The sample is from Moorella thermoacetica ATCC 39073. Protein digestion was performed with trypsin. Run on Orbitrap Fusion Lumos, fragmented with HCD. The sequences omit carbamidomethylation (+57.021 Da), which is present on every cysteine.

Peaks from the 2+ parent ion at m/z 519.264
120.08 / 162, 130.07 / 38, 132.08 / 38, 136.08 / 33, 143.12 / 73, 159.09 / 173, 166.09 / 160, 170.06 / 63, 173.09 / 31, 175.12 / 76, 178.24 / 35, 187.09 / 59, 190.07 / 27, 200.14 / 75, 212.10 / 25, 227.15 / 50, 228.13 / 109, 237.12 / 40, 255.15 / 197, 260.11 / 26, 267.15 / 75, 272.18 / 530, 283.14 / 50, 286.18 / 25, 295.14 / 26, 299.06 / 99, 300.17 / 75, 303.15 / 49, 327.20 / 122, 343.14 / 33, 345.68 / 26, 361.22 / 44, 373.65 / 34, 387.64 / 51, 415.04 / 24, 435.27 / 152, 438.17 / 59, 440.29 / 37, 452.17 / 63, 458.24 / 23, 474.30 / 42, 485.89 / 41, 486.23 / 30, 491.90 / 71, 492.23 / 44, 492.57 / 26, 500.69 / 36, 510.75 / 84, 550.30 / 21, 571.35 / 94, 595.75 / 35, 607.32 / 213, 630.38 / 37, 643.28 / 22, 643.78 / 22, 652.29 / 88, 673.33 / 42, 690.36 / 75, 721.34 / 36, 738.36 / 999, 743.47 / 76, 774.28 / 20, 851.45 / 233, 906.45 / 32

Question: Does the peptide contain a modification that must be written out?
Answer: The answer is no.

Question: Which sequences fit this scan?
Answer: WIMGDFLR
Certainty: confident
Other possibilities: n/a

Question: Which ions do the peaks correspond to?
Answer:
y1 175.12
y3 435.27
y4 550.30
y5 607.32
y6 738.36
y7 851.45
b2 300.17
y6-17 721.34
a2 272.18
precursor-17^2 510.75
imm F 120.08
imm W 159.09

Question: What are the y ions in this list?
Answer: y1, y3, y4, y5, y6 and y7.

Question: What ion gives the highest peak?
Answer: mz=738.36; ion=y6; description=the last 6 residues (MGDFLR), charge 1+

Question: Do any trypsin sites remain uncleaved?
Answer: No site was missed.

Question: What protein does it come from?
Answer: Aspartyl/glutamyl-tRNA(Asn/Gln) amidotransferase subunit B (gatB, Q2RGY5), residues 347 to 354 (shared; other genes: 1).